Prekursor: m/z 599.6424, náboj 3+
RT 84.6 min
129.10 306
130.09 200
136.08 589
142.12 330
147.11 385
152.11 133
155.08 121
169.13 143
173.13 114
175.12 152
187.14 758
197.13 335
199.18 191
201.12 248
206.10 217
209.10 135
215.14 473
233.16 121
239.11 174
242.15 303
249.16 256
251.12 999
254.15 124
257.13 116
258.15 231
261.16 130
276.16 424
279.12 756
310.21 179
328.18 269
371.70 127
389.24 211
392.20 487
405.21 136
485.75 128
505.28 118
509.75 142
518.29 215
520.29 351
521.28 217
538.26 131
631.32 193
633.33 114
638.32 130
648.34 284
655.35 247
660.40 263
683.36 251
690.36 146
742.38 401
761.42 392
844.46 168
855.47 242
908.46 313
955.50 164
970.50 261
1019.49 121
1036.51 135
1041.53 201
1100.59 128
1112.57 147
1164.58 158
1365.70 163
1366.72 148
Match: MFLLQGAQM(+15.99)LQMLEK [99%]
Calculated mass: 1795.9035 Da
Bonds covered: 11 of 14
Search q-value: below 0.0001
Precursor neutral mass: 1795.905 Da
Residues whose order the peaks leave open: M1-F2, A7-Q8, L13-E14
Peaks accounted for: {"y1-H2O": 129.10, "y1-NH3": 130.09, "y1": 147.11, "a2": 251.12, "internal QGA": 257.13, "y2-H2O": 258.15, "b2": 279.12, "y3": 389.24, "b3": 392.20, "b4": 505.28, "y8-H2O²⁺": 509.75, "y4": 520.29, "y5-NH3": 631.32, "b5": 633.33, "y11-NH3²⁺": 638.32, "y5": 648.34, "b6": 690.36, "y6": 761.42, "y7-CH4SO": 844.46, "y7": 908.46, "y8-NH3": 1019.49, "b9": 1036.51, "y10": 1164.58}

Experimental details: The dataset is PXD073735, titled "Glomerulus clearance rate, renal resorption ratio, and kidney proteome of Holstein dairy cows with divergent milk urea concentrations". The sample was prepared from Bos taurus. Sample details: strain: German Holstein; material: kidney cortex and medulla; medium: total mixed ration, 15% crude protein. The digestion used trypsin. Tandem mass spectra were obtained on Q Exactive HF.